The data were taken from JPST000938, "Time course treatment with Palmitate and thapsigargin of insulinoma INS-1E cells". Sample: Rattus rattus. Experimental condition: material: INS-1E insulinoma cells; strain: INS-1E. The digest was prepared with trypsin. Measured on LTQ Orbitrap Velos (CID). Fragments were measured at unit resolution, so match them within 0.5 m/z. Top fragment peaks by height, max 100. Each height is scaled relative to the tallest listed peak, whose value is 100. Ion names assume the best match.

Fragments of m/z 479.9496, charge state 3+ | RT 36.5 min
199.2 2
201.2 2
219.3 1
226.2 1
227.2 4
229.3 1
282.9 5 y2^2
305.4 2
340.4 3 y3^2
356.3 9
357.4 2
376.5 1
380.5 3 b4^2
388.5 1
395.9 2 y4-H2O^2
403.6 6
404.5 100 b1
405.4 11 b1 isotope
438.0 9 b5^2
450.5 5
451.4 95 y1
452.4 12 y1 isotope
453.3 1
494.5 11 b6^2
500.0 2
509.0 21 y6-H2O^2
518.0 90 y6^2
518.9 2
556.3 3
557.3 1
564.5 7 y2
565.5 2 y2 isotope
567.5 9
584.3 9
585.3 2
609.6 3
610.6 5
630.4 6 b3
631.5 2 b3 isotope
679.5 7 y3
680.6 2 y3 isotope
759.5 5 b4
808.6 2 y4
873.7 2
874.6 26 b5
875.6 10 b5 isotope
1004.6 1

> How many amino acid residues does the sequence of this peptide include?
Number of residues: 7.

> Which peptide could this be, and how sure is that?
* (+304.21)-VPEEDLK(+304.21) | 95%

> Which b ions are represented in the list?
b1, b3, b4, b5 and b6.

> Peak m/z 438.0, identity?
The annotation at m/z 438.0 is b5^2, which stands for the first 5 residues (VPEED), charge 2+.

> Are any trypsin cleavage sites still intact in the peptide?
Missed sites: 0.